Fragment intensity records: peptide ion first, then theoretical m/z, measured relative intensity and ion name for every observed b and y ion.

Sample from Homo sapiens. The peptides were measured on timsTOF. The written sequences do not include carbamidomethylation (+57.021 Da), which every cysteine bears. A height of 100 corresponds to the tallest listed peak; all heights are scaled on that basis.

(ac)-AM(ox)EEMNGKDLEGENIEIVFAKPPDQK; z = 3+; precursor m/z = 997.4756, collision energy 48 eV
584.304 11 y5
712.399 21 y6
746.800 28 b13^2+
783.436 46 y7
930.504 26 y8
981.427 50 b17^2+
1029.573 33 y9
1114.084 100 y20^2+
1271.699 25 y11
1306.529 22 b11

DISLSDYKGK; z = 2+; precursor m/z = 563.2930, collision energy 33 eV
204.134 13 y2
229.118 14 b2
316.150 17 b3
332.229 27 y3
429.234 11 b4
495.293 60 y4
610.320 27 y5
631.293 10 b6
697.352 84 y6
794.357 10 b7
810.436 90 y7
897.468 100 y8

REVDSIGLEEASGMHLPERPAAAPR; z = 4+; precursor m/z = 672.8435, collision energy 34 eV
369.722 31 y7^2+
435.738 3 b8^2+
482.770 47 y9^2+
500.246 20 b4
500.259 24 b9^2+
539.312 21 y10^2+
564.780 25 b10^2+
582.336 23 y6
587.278 66 b5
607.841 29 y11^2+
672.326 22 b13^2+
673.362 27 y12^2+
700.362 42 b6
701.872 51 y13^2+
745.388 34 y14^2+
757.384 100 b7
780.907 47 y15^2+
806.375 14 b15^2+
845.428 39 y16^2+
862.917 27 b16^2+
870.468 47 b8
909.949 36 y17^2+
911.444 37 b17^2+
964.532 23 y9
966.491 45 y18^2+
995.002 28 y19^2+
999.511 29 b9
1128.553 19 b10

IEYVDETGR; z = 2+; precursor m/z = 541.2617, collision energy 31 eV
243.134 23 b2
333.188 24 y3
406.197 18 b3
462.231 25 y4
505.266 24 b4
577.258 48 y5
676.326 36 y6
839.389 100 y7
968.432 16 y8

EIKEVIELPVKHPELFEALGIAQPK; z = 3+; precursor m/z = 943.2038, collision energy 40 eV
372.224 73 y3
443.261 10 y4
500.271 56 b4
706.893 50 y13^2+
708.417 74 b12^2+
712.424 57 b6
726.451 56 y7
839.470 85 y15^2+
841.467 47 b7
889.004 46 y16^2+
926.531 100 y9
937.530 58 y17^2+
954.551 29 b8
994.072 42 y18^2+
1228.694 64 b22^2+
1229.191 92 y22^2+
1278.767 40 b11
1293.239 60 y23^2+

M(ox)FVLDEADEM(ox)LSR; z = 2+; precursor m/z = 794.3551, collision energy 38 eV
295.111 43 b2
375.235 14 y3
394.180 88 b3
507.264 48 b4
522.270 21 y4
622.291 28 b5
651.313 18 y5
766.340 29 y6
822.370 5 b7
837.377 36 y7
966.420 100 y8
1081.447 20 y9
1194.531 44 y10
1293.599 16 y11